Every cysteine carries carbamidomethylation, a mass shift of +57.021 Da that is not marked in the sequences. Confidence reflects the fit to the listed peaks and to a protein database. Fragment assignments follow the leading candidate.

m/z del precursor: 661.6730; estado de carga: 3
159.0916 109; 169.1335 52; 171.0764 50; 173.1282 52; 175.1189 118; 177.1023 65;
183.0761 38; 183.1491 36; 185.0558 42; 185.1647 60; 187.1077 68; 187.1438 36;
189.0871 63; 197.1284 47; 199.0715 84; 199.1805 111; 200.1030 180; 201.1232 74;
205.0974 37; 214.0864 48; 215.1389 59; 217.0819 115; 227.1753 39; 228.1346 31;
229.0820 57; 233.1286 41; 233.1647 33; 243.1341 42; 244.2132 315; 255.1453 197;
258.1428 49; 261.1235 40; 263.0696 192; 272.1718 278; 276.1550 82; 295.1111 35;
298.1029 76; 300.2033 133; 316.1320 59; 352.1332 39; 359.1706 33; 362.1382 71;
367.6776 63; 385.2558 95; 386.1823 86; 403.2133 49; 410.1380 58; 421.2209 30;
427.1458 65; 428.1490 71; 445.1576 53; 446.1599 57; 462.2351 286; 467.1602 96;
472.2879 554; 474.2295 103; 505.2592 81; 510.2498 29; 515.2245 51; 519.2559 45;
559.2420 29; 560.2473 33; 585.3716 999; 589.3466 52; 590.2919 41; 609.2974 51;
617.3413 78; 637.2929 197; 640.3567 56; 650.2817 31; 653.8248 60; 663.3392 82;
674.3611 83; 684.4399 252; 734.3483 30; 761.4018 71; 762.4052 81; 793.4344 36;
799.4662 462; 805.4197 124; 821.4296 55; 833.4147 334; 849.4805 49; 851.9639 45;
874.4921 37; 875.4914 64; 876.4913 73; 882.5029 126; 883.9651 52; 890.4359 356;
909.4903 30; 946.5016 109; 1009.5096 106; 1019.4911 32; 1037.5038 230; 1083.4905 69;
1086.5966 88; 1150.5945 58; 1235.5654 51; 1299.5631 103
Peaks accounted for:
mz,ion
585.3716,y5
472.2879,y4
799.4662,y7
890.4359,b8
833.4147,b7
272.1718,y2
684.4399,y6
1037.5038,b9
637.2929,b5
255.1453,y2-NH3
263.0696,internal M[Oxidation]D
882.5029,y8-CH4SO
805.4197,a7
175.1189,y1
217.0819,b2
946.5016,y8
1009.5096,a9
474.2295,b4
1299.5631,b11
467.1602,internal GFM[Oxidation]D
385.2558,y3
1086.5966,y10-CH4SO
199.0715,b2-H2O
201.1232,internal LS
362.1382,internal M[Oxidation]DV
177.1023,internal GF-CO
367.6776,b6^2
189.0871,a2
1150.5945,y10
410.1380,internal FM[Oxidation]D
169.1335,internal PV-CO
173.1282,internal LS-CO
883.9651,y15^2
1235.5654,b11-CH4SO
609.2974,a5
197.1284,internal PV
851.9639,y15-CH4SO^2
519.2559,b9^2
233.1286,internal YP-CO
261.1235,internal YP
352.1332,internal GFM[Oxidation]
205.0974,internal GF
295.1111,internal FM[Oxidation]
1019.4911,b9-H2O
650.2817,b11^2
228.1346,y4-NH3^2
734.3483,b6
421.2209,internal TRY
510.2498,b9-H2O^2
Possible identities:
1. TDTRYPVGFM[Oxidation]DVLSIPR 0.99
Share of listed intensity explained: 64%
Backbone bonds with an ion: 14 of 16
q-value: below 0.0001
Measured neutral mass: 1981.997 Da
Residues the ladder does not order: T1-D2, T3-R4

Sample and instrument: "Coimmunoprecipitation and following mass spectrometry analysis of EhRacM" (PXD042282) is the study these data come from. Sample: Entamoeba histolytica HM-1:IMSS. Protease used: trypsin. Instrument of acquisition: Orbitrap Fusion Lumos.